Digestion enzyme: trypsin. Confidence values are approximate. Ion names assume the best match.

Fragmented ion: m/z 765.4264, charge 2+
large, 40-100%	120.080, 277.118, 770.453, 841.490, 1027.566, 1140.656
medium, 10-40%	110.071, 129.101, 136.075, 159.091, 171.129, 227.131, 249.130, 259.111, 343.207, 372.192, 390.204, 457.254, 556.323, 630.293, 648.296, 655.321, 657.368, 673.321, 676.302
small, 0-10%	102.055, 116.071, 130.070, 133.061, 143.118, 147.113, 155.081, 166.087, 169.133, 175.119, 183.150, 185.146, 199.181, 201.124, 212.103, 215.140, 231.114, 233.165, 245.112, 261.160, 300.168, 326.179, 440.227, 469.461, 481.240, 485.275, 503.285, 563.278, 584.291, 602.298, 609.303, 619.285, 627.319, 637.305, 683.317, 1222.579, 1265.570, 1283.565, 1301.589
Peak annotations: 175.119 = y1, 343.207 = y3, 457.254 = y4, 556.323 = y5, 657.368 = y6, 770.453 = y7, 841.490 = y8, 1027.566 = y9, 1140.656 = y10, 277.118 = b2, 390.204 = b3, 503.285 = b4, 326.179 = y3-NH3, 440.227 = y4-NH3, 259.111 = b2-H2O, 372.192 = b3-H2O, 485.275 = b4-H2O, 102.055 = a1, 201.124 = internal TV, 212.103 = internal NP, 215.140 = internal LT, 233.165 = internal FI-CO, 261.160 = internal FI, 120.080 = imm(F), 159.091 = imm(W)
Suggested sequence: EFILWALTVNPAR (0.99)
Monoisotopic mass: 1528.8402 Da | Precursor mass error: -1.3 ppm | Matched intensity: 63% | Backbone bonds with an ion: 10 of 12 | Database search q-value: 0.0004 | Neutral mass: 1528.838 Da